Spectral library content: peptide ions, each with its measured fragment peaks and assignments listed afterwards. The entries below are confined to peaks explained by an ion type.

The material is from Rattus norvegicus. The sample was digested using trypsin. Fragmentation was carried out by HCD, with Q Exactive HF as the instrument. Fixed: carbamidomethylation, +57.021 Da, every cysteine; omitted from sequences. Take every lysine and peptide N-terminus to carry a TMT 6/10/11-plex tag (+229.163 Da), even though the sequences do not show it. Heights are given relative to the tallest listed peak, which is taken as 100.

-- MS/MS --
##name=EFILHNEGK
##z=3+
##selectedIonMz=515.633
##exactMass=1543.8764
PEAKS
- 110.072 | 100 imm. H
- 120.081 | 7 imm. F
- 230.171 | 24 whole tag
- 252.111 | 5 int(HN)
- 359.215 | 6 b(1)
- 376.276 | 16 y(1)
- 398.712 | 4 y(5)-NH3(2+)
- 407.225 | 7 y(5)(2+)
- 433.299 | 23 y(2)
- 435.258 | 8 b(5)(2+)
- 478.277 | 6 int(ILHN)
- 492.280 | 5 b(6)(2+)
- 506.281 | 20 b(2)
- 509.956 | 6 p-NH3(3+)
- 544.325 | 4 y(3)-H2O
- 562.341 | 18 y(3)
- 585.335 | 9 y(8)-NH3(2+)
- 591.368 | 8 a(3)
- 619.367 | 39 b(3)
- 659.356 | 6 y(4)-NH3
- 676.384 | 29 y(4)
- 732.451 | 40 b(4)
- 813.446 | 5 y(5)
Certainty: 99%